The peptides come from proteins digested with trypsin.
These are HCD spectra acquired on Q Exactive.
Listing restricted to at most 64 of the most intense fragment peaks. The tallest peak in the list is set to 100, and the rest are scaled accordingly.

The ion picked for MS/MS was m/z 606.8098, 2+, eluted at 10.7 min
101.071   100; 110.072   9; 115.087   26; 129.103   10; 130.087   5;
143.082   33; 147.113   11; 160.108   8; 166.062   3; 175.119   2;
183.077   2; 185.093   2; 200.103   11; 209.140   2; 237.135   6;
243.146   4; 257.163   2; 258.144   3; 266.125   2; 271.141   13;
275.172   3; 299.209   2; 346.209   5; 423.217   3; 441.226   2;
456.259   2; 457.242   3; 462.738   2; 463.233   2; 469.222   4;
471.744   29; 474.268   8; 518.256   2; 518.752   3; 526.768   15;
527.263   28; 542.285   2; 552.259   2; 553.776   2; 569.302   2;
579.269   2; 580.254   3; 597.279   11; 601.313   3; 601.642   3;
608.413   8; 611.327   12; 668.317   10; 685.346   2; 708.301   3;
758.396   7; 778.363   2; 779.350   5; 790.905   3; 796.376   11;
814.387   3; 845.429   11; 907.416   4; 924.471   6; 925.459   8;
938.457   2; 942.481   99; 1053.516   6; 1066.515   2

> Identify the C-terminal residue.
The residue is lysine (K).

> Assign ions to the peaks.
101.071 immonium Q, 110.072 immonium H, 115.087 a2, 129.103 y1-H2O, 130.087 y1-NH3, 143.082 b2, 147.113 y1, 185.093 internal PS, 200.103 internal AQ, 243.146 a3, 257.163 y2-H2O, 258.144 y2-NH3, 266.125 internal HQ, 271.141 b3, 275.172 y2, 346.209 y3, 423.217 y7++, 456.259 y4-H2O, 457.242 y4-NH3, 462.738 y8-H2O++, 463.233 y8-NH3++, 469.222 internal PSFH, 471.744 y8++, 474.268 y4, 526.768 y9-H2O++, 527.263 y9-NH3++, 597.279 internal PSFHQ, 611.327 y5, 668.317 internal PSFHQA, 758.396 y6, 845.429 y7, 924.471 y8-H2O, 925.459 y8-NH3, 938.457 b9, 942.481 y8, 1053.516 y9-NH3, 1066.515 b10

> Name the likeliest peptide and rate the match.
AAQPSFHQAQK, probability 99%

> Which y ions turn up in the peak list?
y1, y2, y3, y4, y5, y6, y7 and y8.

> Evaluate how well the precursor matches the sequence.
Calc. m/z 606.8096, error +0.3 ppm.

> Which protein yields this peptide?
BAG family molecular chaperone regulator 3 (BAG3, O95817), residues 220 to 230.